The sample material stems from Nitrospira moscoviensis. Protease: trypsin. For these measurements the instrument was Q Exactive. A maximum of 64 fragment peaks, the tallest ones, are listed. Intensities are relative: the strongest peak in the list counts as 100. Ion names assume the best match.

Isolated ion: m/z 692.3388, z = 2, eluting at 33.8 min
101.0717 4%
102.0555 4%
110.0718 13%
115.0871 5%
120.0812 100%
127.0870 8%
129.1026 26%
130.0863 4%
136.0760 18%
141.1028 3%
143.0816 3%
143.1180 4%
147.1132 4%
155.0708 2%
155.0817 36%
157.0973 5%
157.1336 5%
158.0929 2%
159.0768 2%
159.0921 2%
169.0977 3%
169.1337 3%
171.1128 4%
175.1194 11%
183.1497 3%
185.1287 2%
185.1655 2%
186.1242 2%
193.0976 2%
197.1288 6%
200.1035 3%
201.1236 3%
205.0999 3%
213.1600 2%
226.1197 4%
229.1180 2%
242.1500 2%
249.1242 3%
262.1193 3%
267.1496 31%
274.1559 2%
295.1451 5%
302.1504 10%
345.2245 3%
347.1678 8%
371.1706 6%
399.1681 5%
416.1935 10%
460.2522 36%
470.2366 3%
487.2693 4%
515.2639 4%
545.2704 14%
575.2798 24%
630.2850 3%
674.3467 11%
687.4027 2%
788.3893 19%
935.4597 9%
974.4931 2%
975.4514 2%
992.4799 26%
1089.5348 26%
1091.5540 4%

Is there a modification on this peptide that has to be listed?
No.

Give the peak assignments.
y3+	347.17
y4+	460.25
y5+	575.28
y6+	674.35
y7+	788.39
y8+	935.46
y9+	992.48
y10+	1089.53
y10++	545.27
b2+	295.15
y9-NH3+	975.45
a2+	267.15
int PG-CO	127.09
int LG-CO	143.12
int PG	155.08
int LG	171.11
int DL-CO	201.12
int DL	229.12
int FN	262.12
int FPG	302.15
int PGFN	416.19
int PGFNV	515.26
int PGFNVD	630.29
imm F	120.08

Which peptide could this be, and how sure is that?
FFPGFNVDLGRD (confidence 99%)

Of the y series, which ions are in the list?
y3, y4, y5, y6, y7, y8, y9 and y10.

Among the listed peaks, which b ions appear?
b2.

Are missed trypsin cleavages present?
1 found, after R11.